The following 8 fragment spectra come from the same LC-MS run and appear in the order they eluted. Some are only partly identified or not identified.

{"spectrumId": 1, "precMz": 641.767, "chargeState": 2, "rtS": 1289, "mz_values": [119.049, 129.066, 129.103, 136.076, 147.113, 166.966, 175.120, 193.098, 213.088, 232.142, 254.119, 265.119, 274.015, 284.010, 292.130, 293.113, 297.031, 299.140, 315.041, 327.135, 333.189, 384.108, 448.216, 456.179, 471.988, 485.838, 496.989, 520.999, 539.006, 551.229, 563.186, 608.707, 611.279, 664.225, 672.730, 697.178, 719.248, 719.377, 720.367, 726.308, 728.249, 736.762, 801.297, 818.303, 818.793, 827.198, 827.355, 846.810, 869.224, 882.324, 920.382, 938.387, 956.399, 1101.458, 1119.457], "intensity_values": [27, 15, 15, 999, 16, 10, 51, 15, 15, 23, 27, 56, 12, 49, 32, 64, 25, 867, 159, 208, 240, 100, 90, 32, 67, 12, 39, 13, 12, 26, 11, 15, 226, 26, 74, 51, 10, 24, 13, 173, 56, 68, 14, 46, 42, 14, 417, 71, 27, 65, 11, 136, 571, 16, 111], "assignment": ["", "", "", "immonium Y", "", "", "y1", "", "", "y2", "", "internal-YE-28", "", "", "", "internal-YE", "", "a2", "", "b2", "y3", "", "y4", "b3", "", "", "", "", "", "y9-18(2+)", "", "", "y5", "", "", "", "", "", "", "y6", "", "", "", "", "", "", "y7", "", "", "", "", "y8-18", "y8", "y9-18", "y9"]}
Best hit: YYETDYDTGR (confidence 99%)
Explained intensity: 77%
From protein: Ephrin type-A receptor 7 (EPHA7, Q15375)
Precursor neutral mass: 1281.519 Da
Order not shown by the fragments: none

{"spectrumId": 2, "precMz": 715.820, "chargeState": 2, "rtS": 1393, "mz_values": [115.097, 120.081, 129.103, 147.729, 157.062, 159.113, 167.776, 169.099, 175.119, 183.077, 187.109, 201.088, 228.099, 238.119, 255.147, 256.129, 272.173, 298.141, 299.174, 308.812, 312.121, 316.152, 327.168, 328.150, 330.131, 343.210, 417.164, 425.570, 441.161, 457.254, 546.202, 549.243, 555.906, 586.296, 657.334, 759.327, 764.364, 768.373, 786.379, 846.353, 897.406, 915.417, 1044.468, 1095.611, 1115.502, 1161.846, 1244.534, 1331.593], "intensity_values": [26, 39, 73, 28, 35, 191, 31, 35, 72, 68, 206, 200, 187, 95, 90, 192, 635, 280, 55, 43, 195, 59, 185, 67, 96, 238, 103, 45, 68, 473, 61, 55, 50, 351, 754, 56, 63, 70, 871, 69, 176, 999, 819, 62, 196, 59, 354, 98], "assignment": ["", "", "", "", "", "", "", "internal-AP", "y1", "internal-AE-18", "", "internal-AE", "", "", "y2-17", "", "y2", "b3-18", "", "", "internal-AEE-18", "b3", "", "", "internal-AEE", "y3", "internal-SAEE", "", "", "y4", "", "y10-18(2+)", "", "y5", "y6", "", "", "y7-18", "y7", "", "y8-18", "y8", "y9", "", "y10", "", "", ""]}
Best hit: (ac)-VSSAEEEAENAPR (confidence 90%)
Explained intensity: 74%
From protein: Ephrin type-A receptor 7 (EPHA7, Q15375)
Precursor neutral mass: 1429.625 Da
Order not shown by the fragments: V1-S3

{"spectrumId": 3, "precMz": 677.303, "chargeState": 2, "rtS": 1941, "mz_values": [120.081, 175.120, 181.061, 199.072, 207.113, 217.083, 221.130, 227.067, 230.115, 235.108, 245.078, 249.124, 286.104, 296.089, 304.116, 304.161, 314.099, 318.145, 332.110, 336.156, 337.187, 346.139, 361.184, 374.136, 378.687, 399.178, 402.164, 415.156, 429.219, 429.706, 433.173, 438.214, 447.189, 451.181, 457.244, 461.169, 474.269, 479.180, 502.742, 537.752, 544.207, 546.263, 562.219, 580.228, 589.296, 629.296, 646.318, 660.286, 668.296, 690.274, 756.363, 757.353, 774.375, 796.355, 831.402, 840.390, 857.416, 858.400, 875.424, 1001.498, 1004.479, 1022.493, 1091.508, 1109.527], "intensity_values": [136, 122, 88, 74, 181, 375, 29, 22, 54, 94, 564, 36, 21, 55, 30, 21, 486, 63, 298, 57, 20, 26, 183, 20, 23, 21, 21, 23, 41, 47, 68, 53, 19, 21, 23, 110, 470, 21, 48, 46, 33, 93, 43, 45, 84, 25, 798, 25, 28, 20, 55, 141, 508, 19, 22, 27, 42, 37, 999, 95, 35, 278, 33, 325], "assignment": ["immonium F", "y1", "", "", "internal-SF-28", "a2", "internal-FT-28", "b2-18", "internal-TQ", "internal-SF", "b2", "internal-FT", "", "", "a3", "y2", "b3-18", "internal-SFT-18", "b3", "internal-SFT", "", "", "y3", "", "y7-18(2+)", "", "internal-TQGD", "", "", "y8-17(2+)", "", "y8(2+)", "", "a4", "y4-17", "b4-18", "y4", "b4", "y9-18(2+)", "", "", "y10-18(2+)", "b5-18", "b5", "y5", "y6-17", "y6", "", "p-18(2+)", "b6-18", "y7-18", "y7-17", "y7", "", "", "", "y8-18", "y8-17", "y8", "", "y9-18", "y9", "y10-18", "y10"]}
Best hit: DESFTQGDLGER (confidence 99%)
Explained intensity: 91%
Precursor neutral mass: 1352.591 Da
Order not shown by the fragments: D1-E2

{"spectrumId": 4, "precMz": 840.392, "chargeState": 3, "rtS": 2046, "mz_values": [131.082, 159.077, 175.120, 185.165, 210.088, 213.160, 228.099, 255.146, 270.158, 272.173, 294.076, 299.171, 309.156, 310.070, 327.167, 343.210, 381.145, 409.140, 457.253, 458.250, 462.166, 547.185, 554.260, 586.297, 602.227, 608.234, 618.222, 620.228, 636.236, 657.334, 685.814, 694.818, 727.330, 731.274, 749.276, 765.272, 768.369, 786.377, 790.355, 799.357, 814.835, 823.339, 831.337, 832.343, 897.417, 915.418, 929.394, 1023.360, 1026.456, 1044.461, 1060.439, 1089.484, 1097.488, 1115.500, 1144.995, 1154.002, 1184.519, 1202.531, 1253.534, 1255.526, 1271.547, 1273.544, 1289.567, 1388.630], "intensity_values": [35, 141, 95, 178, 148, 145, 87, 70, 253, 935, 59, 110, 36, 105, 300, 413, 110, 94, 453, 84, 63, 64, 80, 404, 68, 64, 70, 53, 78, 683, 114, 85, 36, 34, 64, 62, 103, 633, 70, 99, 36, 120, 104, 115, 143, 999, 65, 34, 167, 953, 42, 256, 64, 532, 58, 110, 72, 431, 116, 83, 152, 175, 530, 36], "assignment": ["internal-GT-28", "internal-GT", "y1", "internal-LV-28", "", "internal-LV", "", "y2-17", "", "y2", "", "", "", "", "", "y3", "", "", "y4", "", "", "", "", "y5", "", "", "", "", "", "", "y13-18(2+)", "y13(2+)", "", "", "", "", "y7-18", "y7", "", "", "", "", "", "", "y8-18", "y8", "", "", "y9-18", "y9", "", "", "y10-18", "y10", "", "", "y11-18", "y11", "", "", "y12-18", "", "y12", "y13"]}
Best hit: (ac)-SSLVEVRGTC(cam)VSSAEEEAENAPR (confidence 90%)
Explained intensity: 65%
From protein: Ephrin type-A receptor 7 (EPHA7, Q15375)
Precursor neutral mass: 2518.154 Da
Order not shown by the fragments: S1-C10, E17-A18

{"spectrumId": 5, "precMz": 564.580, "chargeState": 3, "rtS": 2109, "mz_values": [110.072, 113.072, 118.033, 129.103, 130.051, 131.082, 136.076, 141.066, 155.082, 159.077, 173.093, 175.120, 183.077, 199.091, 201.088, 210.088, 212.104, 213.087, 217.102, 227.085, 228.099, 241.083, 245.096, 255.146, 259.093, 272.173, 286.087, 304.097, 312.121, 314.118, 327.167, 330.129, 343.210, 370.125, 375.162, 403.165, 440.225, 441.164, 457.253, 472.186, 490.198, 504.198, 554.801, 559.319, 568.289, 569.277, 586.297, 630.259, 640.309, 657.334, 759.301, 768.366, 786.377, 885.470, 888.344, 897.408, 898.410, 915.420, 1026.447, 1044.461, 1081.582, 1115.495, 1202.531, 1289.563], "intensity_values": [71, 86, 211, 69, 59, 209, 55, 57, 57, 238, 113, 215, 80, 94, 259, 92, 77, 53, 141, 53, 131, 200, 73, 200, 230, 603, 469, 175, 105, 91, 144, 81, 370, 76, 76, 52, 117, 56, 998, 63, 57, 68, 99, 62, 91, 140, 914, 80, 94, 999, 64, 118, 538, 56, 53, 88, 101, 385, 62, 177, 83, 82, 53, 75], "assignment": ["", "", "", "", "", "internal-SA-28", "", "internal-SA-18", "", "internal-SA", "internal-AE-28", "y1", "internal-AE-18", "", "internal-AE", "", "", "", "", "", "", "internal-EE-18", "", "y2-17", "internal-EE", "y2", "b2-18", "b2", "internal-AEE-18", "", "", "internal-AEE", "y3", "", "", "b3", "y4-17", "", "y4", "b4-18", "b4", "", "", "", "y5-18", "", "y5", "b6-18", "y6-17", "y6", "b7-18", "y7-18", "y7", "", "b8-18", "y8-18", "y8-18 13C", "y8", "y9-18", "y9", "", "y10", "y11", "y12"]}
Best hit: (ac)-TC(cam)VSSAEEEAENAPR (confidence 99%)
Explained intensity: 80%
From protein: Ephrin type-A receptor 7 (EPHA7, Q15375)
Precursor neutral mass: 1690.718 Da
Order not shown by the fragments: T1-C2

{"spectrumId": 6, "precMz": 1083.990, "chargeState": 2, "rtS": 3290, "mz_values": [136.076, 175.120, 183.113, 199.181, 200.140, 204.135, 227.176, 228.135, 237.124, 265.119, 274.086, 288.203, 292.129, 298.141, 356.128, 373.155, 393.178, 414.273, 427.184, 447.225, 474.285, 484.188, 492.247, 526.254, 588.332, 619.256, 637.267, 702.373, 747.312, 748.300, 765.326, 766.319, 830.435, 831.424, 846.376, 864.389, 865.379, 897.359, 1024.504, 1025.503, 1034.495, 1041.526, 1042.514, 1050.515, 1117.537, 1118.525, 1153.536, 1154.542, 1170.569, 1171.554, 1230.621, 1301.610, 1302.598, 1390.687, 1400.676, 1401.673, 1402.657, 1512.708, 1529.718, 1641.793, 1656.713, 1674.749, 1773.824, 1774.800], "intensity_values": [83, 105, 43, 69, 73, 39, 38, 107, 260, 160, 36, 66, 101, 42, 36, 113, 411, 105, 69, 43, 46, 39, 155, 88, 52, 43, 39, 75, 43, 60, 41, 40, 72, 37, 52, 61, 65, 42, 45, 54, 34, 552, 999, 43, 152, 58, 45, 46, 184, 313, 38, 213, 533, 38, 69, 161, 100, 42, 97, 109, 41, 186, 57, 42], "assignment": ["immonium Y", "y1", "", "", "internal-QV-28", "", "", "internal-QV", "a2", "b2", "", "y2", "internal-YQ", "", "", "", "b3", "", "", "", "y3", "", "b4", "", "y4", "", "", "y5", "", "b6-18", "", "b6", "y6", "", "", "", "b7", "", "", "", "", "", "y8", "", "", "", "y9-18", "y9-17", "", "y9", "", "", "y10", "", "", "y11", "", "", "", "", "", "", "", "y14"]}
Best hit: TYQVC(cam)NVMEPN(deam)QNNWLR (confidence 55%); else TYQVC(cam)NVMEPNQNNWLR selected as M+1 (confidence 35%); else TYQVC(cam)NVMEPNQ(deam)NNWLR (confidence 5%)
From protein: Ephrin type-A receptor 6 (EPHA6, Q9UF33)
Precursor neutral mass: 2165.965 Da

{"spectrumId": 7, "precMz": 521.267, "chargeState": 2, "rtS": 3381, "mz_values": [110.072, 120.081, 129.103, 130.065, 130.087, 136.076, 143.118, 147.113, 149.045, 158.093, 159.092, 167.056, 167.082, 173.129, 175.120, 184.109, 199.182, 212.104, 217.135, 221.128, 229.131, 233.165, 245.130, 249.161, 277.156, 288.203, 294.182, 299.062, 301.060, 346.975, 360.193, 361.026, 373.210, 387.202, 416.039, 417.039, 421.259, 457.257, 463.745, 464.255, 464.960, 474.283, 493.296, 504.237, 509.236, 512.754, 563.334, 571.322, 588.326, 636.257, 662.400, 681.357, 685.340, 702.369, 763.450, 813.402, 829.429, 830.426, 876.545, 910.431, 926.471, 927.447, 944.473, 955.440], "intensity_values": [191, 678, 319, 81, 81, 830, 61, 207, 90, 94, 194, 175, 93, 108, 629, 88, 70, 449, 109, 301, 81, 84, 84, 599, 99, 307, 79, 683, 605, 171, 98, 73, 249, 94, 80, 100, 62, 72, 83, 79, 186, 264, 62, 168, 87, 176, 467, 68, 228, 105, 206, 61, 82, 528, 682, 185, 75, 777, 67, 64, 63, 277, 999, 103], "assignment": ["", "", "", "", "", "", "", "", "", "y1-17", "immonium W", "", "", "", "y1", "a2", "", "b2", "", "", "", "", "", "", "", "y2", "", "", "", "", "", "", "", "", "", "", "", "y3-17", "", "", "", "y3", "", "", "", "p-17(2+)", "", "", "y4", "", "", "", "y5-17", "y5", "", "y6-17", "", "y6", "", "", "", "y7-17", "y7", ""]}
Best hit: PNQNNWLR (confidence 99%)
Explained intensity: 37%
Precursor neutral mass: 1040.519 Da
Order not shown by the fragments: none

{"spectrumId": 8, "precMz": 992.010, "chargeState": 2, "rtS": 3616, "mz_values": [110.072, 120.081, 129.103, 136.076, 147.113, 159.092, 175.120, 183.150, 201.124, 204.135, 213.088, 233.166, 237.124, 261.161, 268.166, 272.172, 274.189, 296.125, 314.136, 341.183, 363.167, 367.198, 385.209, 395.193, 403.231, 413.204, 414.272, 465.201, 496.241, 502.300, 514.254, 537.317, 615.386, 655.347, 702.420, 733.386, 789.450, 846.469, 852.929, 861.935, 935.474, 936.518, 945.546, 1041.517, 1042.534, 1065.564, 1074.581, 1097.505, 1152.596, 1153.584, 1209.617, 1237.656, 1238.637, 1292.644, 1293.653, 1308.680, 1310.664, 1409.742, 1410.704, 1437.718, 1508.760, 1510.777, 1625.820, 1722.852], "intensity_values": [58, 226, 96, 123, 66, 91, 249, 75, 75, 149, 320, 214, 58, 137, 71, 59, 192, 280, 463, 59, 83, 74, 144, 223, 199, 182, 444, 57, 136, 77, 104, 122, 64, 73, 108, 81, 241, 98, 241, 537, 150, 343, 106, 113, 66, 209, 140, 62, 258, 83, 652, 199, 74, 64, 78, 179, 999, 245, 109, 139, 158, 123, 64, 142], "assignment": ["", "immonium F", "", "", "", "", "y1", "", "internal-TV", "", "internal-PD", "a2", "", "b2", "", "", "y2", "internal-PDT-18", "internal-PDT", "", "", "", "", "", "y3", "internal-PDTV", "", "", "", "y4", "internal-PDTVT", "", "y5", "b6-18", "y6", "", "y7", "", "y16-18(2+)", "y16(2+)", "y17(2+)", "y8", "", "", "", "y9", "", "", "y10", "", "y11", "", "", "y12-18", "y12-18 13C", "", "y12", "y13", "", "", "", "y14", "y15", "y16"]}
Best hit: IFPDTVTGSEFSSLVEVR (confidence 99%)
Explained intensity: 66%
From protein: Ephrin type-A receptor 7 (EPHA7, Q15375)
Precursor neutral mass: 1982.005 Da
Order not shown by the fragments: none

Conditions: The biological source of the sample is Homo sapiens. Peptides were fragmented with HCD.